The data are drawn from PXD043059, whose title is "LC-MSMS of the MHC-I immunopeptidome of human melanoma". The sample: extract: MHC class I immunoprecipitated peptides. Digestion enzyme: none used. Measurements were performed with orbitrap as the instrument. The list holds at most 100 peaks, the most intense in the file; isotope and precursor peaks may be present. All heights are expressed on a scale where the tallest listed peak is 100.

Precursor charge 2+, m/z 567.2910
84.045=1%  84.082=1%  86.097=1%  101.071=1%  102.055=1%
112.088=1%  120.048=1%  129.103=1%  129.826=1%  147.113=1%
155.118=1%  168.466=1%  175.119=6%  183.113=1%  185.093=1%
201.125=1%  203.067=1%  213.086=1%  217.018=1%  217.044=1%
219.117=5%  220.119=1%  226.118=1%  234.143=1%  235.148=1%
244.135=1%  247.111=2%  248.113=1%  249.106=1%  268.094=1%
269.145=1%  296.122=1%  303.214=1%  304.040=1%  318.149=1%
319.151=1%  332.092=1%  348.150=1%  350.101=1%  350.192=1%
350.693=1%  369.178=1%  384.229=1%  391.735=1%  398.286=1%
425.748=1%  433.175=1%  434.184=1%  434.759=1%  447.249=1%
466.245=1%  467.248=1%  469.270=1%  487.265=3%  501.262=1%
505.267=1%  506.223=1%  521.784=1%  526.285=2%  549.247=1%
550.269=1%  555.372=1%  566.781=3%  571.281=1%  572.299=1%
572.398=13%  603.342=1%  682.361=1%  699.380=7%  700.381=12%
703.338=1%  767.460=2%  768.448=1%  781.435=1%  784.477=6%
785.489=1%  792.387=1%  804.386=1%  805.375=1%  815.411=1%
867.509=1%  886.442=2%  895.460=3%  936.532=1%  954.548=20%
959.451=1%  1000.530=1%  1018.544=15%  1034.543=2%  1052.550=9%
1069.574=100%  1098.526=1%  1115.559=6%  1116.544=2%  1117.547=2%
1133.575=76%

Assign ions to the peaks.
84.082 → immonium K-NH3
86.097 → immonium L/I
112.088 → immonium R-NH3
175.119 → y1
203.067 → b2
303.214 → y2
332.092 → b3-H2O
350.101 → b3
384.229 → y6-NH3++
501.262 → y8-NH3++
555.372 → y4-NH3
572.398 → y4
784.477 → y6
867.509 → y7-CH4SO
895.460 → b8-CH4SO
954.548 → y8-CH4SO
959.451 → b8
1000.530 → y8-H2O
1018.544 → y8
1133.575 → p

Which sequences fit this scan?
  DSM[+15.9949]PDIRKR (0.95)

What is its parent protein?
Protein unc-13 homolog A (UNC13A, Q9UPW8), residues 489 to 497.

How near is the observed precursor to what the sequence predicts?
Theory gives m/z 567.2902; the error is then +1.4 ppm.